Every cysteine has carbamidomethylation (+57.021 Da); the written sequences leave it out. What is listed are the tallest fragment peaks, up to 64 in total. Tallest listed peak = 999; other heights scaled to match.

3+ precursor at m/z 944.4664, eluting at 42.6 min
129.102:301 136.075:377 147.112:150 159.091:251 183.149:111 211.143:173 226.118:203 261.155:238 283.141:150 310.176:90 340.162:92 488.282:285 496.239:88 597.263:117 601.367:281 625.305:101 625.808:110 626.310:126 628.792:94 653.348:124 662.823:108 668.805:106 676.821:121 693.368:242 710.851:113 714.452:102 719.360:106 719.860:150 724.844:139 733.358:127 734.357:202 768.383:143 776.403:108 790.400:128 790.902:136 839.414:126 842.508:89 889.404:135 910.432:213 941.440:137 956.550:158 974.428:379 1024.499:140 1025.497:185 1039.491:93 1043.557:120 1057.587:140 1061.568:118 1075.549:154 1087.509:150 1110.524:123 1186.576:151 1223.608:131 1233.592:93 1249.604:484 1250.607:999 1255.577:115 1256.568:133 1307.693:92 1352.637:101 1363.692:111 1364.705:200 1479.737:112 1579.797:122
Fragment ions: [(136.08, "Imm-Y"), (129.10, "y_1-18"), (488.28, "y_4"), (601.37, "y_5"), (261.16, "y_2"), (1364.71, "y_12"), (956.55, "y_8"), (147.11, "y_1"), (1057.59, "y_9"), (1223.61, "b_11"), (1110.52, "b_10"), (676.82, "b_12^2"), (1479.74, "y_13"), (714.45, "y_6"), (1352.64, "b_12"), (1039.49, "b_9"), (1307.69, "y_11"), (842.51, "y_7")]
Candidates:
  ADGKNDKFYALEDGSYTNQILNINK [0.99]
Molecular formula: C124H191N33O43 | Theoretical neutral mass: 2830.3774 Da | Precursor error: +0.0 ppm | Share of listed intensity explained: 29% | Bonds covered: 14 of 24 | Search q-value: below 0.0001 | Order taken from the database: A1-Y9, S15-Y16, N22-I23

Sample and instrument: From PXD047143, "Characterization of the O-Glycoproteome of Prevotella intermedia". Sample origin: Prevotella intermedia ATCC 25611 = DSM 20706. Experimental condition: strain: ATCC 25611. Digestion enzyme: trypsin. Acquisition was done on Orbitrap Fusion Lumos.